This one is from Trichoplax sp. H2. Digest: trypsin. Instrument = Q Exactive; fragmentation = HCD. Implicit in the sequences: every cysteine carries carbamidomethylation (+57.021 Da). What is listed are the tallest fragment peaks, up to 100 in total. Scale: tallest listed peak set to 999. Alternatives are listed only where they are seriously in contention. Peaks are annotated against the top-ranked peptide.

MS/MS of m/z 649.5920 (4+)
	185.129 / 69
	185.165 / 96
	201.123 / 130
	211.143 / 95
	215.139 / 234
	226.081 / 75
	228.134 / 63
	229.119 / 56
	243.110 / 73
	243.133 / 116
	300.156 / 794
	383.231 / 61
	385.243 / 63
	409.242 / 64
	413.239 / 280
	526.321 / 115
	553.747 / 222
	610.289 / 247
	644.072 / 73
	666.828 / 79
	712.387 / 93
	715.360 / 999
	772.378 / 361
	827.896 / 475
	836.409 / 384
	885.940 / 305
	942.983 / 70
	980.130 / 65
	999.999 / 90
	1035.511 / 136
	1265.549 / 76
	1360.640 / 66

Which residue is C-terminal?
R, arginine.

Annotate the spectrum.
ion	m/z
y9²⁺	553.75
y10²⁺ +L	610.29
y11²⁺ +L	666.83
y12²⁺ +P	715.36
y13²⁺ +N	772.38
y14²⁺ +Q	836.41
y15²⁺ +V	885.94
y17²⁺ +DI	1000.00
y18²⁺ +A	1035.51
b3 +AVE	300.16
b4 +I	413.24
b5 +L	526.32
b7 +AD	712.39
y14-NH3²⁺	827.90
a4	385.24
int(LA)	185.13
int(VE-CO)	201.12
int(PL)	211.14
int(EI-CO)	215.14
int(VQ)	228.13
int(VE)	229.12
int(QN)	243.11
int(EI)	243.13

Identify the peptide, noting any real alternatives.
AVEILADIVQNPLLGEAEMERER 0.99

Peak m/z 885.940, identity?
The ion observed at m/z 885.940 is y15²⁺. It represents the last 15 residues (VQNPLLGEAEMERER), charge 2+.

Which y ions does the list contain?
y9, y10, y11, y12, y13, y14, y15, y17 and y18.

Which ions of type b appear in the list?
b3, b4, b5 and b7.